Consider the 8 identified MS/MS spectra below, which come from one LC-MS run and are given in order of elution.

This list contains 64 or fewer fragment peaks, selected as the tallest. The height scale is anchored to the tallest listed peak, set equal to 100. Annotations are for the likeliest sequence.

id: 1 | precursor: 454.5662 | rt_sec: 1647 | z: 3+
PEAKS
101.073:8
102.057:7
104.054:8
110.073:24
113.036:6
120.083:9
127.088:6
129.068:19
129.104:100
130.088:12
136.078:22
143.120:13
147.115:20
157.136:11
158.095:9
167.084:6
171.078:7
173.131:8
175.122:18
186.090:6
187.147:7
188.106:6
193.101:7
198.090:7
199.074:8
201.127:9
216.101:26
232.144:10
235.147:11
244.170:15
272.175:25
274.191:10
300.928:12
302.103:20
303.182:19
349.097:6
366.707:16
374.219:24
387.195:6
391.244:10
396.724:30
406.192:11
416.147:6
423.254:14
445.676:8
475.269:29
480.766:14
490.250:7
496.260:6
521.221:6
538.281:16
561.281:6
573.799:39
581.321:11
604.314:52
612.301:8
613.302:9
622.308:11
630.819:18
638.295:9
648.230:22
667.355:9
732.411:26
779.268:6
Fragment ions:
- y1 +R, 175.122
- y2 +G, 232.144
- y3 +A, 303.182
- y4 +A, 374.219
- y5 +T, 475.269
- y6 +E, 604.314
- y7 +K, 732.411
- y7++, 366.707
- y8++ +I, 423.254
- y9++ +D, 480.766
- y10++ +D, 538.281
- y11++ +A, 573.799
- y12++ +N, 630.819
- b2 +TN, 216.101
- y1-NH3, 158.095
- y12-NH3++, 622.308
- b2-H2O, 198.090
- b2-NH3, 199.074
- a2, 188.106
- ADD internal, 302.103
- NADD internal, 416.147
- immonium E, 102.057
Proposed sequence: TNADDIKETAAGR
Confidence in the match: 0.99
Molecular formula: C54H92N18O23
Calculated monoisotopic mass: 1360.6583 Da
Share of listed intensity explained: 42%
Protein match: Peptide ABC transporter substrate-binding protein (KII88_08875, A0AB35G295)

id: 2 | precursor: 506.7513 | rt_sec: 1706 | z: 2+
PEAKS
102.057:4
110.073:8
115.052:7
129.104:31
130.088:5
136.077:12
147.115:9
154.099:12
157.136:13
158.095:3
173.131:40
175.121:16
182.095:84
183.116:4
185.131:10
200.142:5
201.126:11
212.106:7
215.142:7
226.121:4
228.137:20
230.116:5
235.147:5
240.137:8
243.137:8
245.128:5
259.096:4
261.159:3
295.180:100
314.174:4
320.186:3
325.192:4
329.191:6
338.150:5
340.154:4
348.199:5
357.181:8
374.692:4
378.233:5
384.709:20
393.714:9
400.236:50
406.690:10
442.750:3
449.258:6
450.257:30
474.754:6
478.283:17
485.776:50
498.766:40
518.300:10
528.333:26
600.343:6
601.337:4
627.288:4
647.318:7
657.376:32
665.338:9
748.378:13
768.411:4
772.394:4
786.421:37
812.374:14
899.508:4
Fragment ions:
- y1 +K, 147.115
- y2 +N, 261.159
- y5 +GLS, 518.300
- y6 +M(ox), 665.338
- y7 +M(ox), 812.374
- y7++, 406.690
- b2 +SL, 201.126
- y1-H2O, 129.104
- y1-NH3, 130.088
- y6-CH4SO, 601.337
- y7-CH4SO, 748.378
- y7-CH4SO++, 374.692
- b2-H2O, 183.116
- a2, 173.131
- parent-CH4SO++, 474.754
Proposed sequence: SLM(ox)M(ox)GLSNK
Confidence in the match: 0.90
Molecular formula: C40H73N11O15S2
Calculated monoisotopic mass: 1011.4729 Da
Share of listed intensity explained: 19%

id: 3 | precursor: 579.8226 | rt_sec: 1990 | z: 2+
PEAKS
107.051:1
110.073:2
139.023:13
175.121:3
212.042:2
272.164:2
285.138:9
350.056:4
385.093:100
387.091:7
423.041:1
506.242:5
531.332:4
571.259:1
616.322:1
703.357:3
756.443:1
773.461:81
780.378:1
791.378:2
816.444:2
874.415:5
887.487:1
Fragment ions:
- y1 +R, 175.121
- y6, 616.322
- y7 +S, 703.357
- y8 +L, 816.444
- y9 +A, 887.487
- b3 +SAL, 272.164
Proposed sequence: SALALSGGQAQR
Confidence in the match: 0.90
Molecular formula: C47H83N17O17
Calculated monoisotopic mass: 1157.6153 Da
Share of listed intensity explained: 5%

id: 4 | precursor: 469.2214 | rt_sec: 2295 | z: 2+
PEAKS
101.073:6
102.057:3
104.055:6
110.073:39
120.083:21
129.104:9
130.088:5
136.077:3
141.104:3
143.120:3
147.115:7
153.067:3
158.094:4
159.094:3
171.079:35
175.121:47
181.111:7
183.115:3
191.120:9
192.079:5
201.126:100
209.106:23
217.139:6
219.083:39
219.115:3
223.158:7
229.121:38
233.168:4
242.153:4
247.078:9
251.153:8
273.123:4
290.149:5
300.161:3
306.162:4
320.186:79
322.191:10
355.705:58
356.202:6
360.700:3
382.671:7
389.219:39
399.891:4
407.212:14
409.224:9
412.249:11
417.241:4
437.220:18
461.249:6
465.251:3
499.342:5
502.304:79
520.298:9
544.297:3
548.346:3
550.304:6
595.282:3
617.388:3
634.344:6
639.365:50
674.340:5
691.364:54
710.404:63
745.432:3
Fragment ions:
- y1 +R, 175.121
- y2 +M, 306.162
- y3 +T, 407.212
- y4 +I, 520.298
- y5 +N, 634.344
- y6 +G, 691.364
- b2 +DM, 247.078
- y1-NH3, 158.094
- y6-NH3, 674.340
- a2, 219.083
- immonium M, 104.055
Proposed sequence: DMGNITMR
Confidence in the match: 0.99
Molecular formula: C36H64N12O13S2
Calculated monoisotopic mass: 936.4157 Da
Share of listed intensity explained: 19%
Probably co-isolated: DIAHIVDR (2+, m/z 469.76): b2 229.121, y2 290.149, b3 300.161, y3 389.219, b4 437.220, y4 502.304, b5 550.304, y5 639.365, y6 710.404

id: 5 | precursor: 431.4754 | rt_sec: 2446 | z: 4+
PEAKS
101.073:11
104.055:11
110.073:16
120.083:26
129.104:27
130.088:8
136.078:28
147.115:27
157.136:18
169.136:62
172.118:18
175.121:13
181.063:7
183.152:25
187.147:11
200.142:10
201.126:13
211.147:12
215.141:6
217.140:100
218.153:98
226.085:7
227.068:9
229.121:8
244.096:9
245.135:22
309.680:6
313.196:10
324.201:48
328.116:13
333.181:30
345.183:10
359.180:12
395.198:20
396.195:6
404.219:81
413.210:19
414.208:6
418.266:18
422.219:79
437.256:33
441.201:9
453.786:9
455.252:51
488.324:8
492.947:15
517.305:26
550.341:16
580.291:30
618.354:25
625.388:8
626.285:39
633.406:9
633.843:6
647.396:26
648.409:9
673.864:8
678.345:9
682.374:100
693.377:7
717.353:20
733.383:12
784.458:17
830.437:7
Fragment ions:
- y1 +R, 175.121
- y4 +VTL, 488.324
- y5 +H, 625.388
- y5++, 313.196
- y7++ +PL, 418.266
- y8++ +A, 453.786
- immonium H, 110.073
- immonium Y, 136.078
Proposed sequence: EHDANYSAPLHVTLR
Confidence in the match: 0.90
Molecular formula: C75H115N23O24
Calculated monoisotopic mass: 1721.8485 Da
Share of listed intensity explained: 8%
Probably co-isolated: LMIPNRPDHPIVYR (4+, m/z 430.99): b2 245.135, y3 437.256, y4 550.341, y5 647.396, y6 784.458

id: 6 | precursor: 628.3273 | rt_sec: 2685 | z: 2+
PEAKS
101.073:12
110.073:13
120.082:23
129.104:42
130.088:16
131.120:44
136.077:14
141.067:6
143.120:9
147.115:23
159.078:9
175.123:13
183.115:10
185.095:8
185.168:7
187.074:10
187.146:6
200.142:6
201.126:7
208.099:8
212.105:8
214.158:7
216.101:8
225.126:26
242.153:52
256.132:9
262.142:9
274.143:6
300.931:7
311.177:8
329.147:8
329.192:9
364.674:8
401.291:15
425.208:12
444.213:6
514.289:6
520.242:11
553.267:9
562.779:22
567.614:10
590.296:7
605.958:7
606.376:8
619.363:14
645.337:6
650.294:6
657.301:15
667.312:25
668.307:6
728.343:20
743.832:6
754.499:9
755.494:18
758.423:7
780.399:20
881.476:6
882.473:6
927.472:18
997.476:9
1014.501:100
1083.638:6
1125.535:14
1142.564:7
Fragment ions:
- y1 +K, 147.115
- y2 +D, 262.142
- y3 +Y, 425.208
- y4 +Q, 553.267
- y5 +N, 667.312
- y6 +L, 780.399
- y7 +F, 927.472
- y8 +S, 1014.501
- y9 +Q, 1142.564
- b2 +IQ, 242.153
- y1-H2O, 129.104
- y1-NH3, 130.088
- y8-NH3, 997.476
- y9-NH3, 1125.535
- y9-H2O++, 562.779
- b2-NH3, 225.126
- b3-H2O, 311.177
- a2, 214.158
- QS internal, 216.101
- immonium Q, 101.073
- immonium F, 120.082
- immonium Y, 136.077
Proposed sequence: IQSFLNQYDK
Confidence in the match: 0.99
Molecular formula: C57H86N14O18
Calculated monoisotopic mass: 1254.6245 Da
Share of listed intensity explained: 54%

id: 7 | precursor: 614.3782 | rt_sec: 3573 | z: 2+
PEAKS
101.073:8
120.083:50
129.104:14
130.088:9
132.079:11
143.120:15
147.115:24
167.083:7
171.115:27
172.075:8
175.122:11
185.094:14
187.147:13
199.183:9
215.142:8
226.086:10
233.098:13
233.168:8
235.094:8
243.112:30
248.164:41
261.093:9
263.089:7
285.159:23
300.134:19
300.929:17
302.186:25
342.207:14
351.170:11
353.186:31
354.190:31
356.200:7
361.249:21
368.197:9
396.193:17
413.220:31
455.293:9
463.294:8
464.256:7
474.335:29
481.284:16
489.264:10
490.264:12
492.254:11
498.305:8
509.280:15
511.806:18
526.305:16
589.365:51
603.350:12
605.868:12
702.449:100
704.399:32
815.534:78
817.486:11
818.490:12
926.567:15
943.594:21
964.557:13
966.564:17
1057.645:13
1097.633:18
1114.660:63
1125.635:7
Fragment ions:
- y1 +K, 147.115
- y2 +T, 248.164
- y3 +L, 361.249
- y4 +L, 474.335
- y5 +D, 589.365
- y6 +I, 702.449
- y7 +L, 815.534
- y8 +Q, 943.594
- y9 +N, 1057.645
- y10 +G, 1114.660
- b2 +IG, 171.115
- b3 +N, 285.159
- b4 +Q, 413.220
- b5 +L, 526.305
- y1-H2O, 129.104
- y1-NH3, 130.088
- y8-NH3, 926.567
- y8-H2O++, 463.294
- y10-NH3, 1097.633
- b4-NH3, 396.193
- b5-NH3, 509.280
- a2, 143.120
- parent-NH3++, 605.868
- GN internal, 172.075
- LT-CO internal, 187.147
- LT internal, 215.142
- NQ internal, 243.112
- GNQ internal, 300.134
- LID internal, 342.207
- NQL internal, 356.200
- LIDL internal, 455.293
- immonium Q, 101.073
Proposed sequence: IGNQLIDLLTK
Confidence in the match: 0.99
Molecular formula: C55H98N14O17
Calculated monoisotopic mass: 1226.7234 Da
Share of listed intensity explained: 62%

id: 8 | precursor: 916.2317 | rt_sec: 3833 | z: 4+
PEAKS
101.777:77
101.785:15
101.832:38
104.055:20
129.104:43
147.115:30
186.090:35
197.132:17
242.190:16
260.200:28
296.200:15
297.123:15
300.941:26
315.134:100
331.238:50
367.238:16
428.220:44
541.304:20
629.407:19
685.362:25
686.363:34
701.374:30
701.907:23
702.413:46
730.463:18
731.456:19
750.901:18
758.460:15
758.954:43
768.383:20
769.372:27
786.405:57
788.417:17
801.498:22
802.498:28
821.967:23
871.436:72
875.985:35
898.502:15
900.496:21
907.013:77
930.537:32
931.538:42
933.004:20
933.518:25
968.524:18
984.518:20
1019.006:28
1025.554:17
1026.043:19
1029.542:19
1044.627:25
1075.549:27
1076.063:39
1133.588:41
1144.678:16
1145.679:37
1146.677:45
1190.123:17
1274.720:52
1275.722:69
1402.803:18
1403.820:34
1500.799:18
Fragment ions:
- y8, 871.436
- y9 +I, 984.518
- y16++, 875.985
- y17++ +N, 933.004
- y18++ +A, 968.524
- y19++ +N, 1025.554
- y20++ +T, 1076.063
- y21++ +D, 1133.588
- y22++ +I, 1190.123
- b3 +EAN, 315.134
- b3-H2O, 297.123
- b7-H2O, 768.383
- b7-NH3, 769.372
- PVV internal, 296.200
- PVVA internal, 367.238
- immonium M, 104.055
Proposed sequence: EANMLNIPVVAMIDTNANPEVVDVKIPANDDAIR
Confidence in the match: 0.90
Molecular formula: C157H261N43O53S2
Calculated monoisotopic mass: 3660.8491 Da
Share of listed intensity explained: 25%

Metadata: Sample details: material: bacterial cells; medium: meat simulation medium; time: exponential growth phase. Protein cleavage by trypsin. Mass spectrometer: Q Exactive HF-X. Fragmentation method: HCD.